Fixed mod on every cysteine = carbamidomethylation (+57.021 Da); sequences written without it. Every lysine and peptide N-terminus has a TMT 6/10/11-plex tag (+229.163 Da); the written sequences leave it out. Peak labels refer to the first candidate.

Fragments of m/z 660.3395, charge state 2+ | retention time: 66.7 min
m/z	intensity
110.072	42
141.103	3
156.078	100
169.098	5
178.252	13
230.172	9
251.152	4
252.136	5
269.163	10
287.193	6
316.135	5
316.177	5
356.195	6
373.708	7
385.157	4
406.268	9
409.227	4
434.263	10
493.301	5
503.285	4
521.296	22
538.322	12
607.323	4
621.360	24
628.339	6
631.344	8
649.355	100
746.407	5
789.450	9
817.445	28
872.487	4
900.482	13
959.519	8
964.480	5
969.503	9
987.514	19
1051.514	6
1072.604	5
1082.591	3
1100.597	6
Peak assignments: 110.072 -> H immonium; 141.103 -> int(PA-28); 156.078 -> y1; 169.098 -> int(PA); 230.172 -> cleaved tag; 251.152 -> y2-18; 269.163 -> y2; 287.193 -> b1; 316.135 -> int(PAM[Oxidation]); 356.195 -> y3; 406.268 -> a2; 434.263 -> b2; 493.301 -> a3; 503.285 -> b3-18; 521.296 -> b3; 607.323 -> y6-64; 621.360 -> a4; 628.339 -> precursor-64^2; 631.344 -> b4-18; 649.355 -> b4; 746.407 -> b5; 789.450 -> a6; 817.445 -> b6; 900.482 -> b7-64; 964.480 -> b7; 987.514 -> b8-64; 1051.514 -> b8; 1100.597 -> b9-64
Leading candidate: GFSQPAM[Oxidation]SLH
Posterior probability: 0.99
Formula: C55[13C]4H91N14[15N]O17S
Calculated mass: 1318.6543 Da
Precursor error: +7.7 ppm
Intensity explained: 86%
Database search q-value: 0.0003
Residues whose order the peaks leave open: none

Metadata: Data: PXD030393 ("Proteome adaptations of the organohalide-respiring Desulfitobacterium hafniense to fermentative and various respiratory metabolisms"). The sample was prepared from Desulfitobacterium hafniense DCB-2. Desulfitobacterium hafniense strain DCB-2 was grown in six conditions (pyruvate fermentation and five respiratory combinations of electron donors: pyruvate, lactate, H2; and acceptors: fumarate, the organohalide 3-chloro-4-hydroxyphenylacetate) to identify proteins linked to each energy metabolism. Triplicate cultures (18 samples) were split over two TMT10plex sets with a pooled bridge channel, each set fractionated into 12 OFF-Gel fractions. Experimental condition: strain: DCB-2; material: cells; extract: OFF-Gel peptide fraction; fraction: 10. Digestion was done with trypsin. Spectra from Orbitrap Fusion Lumos, fragmentation method HCD.